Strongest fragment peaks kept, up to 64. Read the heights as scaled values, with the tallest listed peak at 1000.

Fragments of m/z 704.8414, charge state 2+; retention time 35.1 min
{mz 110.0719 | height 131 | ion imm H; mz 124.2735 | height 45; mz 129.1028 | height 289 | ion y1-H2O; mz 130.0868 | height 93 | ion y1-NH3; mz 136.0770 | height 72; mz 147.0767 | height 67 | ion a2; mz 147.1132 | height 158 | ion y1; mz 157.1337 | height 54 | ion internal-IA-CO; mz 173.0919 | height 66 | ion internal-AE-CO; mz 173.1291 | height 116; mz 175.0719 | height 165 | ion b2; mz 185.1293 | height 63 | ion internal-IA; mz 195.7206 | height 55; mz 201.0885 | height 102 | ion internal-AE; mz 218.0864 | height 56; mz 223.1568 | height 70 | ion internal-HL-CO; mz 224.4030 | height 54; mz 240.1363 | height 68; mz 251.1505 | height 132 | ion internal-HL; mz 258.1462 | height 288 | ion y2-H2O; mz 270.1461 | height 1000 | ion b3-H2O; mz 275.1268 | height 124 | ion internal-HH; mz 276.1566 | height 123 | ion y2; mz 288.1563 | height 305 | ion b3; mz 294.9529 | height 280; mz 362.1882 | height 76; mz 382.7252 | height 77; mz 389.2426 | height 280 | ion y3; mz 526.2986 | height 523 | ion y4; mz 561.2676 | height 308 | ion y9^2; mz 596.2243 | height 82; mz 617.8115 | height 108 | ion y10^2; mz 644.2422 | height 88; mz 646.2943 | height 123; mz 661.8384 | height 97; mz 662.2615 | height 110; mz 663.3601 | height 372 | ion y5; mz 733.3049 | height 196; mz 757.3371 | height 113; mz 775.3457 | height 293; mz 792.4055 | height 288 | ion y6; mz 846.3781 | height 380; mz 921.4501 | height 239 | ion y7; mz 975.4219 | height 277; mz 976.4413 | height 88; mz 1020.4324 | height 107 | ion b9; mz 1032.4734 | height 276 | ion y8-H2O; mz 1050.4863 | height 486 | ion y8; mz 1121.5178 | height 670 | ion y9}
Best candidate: SSIAEEEHHLEK
Estimated confidence: 99%
Calculated mass: 1407.6630 Da
Mass error: +3.7 ppm
Source protein: Synaptotagmin-16 (SYT16, Q17RD7)
Taxon: Homo sapiens
Neutral mass: 1407.668 Da
Stretches of unproven order: none

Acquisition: Biological source: Homo sapiens. Peptide fragmentation: HCD.